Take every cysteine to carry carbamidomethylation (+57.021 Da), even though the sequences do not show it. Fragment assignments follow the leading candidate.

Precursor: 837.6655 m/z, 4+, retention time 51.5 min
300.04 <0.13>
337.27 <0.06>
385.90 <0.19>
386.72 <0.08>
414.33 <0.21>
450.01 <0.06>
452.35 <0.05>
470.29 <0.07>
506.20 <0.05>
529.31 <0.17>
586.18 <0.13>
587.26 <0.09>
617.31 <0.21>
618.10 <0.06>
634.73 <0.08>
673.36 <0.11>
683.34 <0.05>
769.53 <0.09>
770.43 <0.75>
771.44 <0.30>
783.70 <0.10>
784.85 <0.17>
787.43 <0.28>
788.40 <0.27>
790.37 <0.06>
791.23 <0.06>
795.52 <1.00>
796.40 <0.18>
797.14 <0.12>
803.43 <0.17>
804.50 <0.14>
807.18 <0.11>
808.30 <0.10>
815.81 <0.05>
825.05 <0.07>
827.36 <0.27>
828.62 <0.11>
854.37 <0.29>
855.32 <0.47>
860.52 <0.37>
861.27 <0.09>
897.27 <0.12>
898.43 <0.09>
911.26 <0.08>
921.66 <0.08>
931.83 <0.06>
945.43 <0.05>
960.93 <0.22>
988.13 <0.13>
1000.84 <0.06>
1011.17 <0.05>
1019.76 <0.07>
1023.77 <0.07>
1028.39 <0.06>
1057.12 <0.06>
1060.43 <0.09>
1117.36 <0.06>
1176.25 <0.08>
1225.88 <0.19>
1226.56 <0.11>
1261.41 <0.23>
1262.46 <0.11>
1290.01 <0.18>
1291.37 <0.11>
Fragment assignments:
y7++ 337.27
y8++ 385.90
y9++ or y4-H2O+ 414.33
b5+ 470.29
y5+ 529.31
b6+ 617.31
y7+ 673.36
y8+ 770.43
y8+ iso1 771.44
b8+ 787.43
y9+ 827.36
b28+++ 860.52
b26++ 1225.88
b27++ 1261.41
b28++ 1290.01
Proposed peptides:
#1 GLP[+15.9949]GEFGLP[+15.9949]GPAGPRGERGTP[+15.9949]GESGAAGPSGPIGSR (confidence 25%)
Observed mass: 3346.633 Da

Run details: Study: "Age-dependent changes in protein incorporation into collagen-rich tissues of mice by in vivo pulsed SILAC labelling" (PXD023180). Species sampled: Mus musculus. The sample: treatment: pulsed SILAC heavy lysine diet. Proteolytic enzyme: trypsin. Frag. method: CID. Low-resolution MS/MS; allow 0.5 m/z on fragment masses.